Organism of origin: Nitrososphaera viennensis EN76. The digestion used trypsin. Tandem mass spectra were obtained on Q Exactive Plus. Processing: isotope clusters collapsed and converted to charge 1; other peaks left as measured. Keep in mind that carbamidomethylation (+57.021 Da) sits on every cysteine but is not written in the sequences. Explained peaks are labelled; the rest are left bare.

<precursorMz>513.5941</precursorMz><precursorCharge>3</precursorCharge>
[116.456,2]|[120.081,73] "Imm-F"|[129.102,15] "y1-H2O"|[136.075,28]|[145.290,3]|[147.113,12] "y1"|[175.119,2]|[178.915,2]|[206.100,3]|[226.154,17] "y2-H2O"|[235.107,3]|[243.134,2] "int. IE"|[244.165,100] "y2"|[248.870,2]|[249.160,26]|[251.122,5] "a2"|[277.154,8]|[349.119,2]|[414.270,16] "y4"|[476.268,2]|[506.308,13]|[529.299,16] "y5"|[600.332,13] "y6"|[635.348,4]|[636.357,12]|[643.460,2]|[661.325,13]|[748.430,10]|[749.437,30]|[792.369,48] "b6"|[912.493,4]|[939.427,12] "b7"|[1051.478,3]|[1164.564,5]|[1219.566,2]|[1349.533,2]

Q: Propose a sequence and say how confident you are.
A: MFRIEDFADGLPK
Probability: 99%

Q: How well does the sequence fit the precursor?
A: Compared with the calculated m/z (513.5939), the error amounts to +0.4 ppm.

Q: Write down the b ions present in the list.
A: b6 and b7.

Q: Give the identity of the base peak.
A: The m/z 244.165 peak is y2, meaning the last 2 residues (PK), charge 1+.

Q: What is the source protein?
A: Glutamate--ammonia ligase (glnA2, A0A060HLL2), residues 52 to 64.